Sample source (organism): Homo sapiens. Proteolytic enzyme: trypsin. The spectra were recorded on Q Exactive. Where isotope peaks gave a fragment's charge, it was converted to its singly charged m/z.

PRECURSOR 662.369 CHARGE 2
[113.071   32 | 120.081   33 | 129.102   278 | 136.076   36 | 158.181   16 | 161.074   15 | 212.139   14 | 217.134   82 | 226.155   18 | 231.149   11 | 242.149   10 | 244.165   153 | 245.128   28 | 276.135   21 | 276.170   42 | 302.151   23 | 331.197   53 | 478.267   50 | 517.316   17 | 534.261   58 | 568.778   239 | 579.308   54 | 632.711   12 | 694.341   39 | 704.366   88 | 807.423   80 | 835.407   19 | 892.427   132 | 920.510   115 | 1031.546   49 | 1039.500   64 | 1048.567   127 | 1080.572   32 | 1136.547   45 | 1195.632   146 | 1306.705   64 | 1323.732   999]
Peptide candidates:
  KFQILDFTSPK: confident, 98%
Mods: none
Share of listed intensity explained: 68%
Backbone bonds with an ion: 8 of 10
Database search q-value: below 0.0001
From protein: Large ribosomal subunit protein uL1m (MRPL1, Q9BYD6)
Protein positions: 108-118
Taxon: Homo sapiens
Observed mass: 1322.723 Da
Peaks accounted for: 120.081 is Imm-F; 129.102 is y1-18; 226.155 is y2-18; 244.165 is y2; 276.170 is b2; 331.197 is y3; 517.316 is b4; 579.308 is y5; 694.341 is y6; 807.423 is y7; 920.510 is y8; 1031.546 is y9-17; 1048.567 is y9; 1080.572 is b9; 1195.632 is y10; 1323.732 is precursor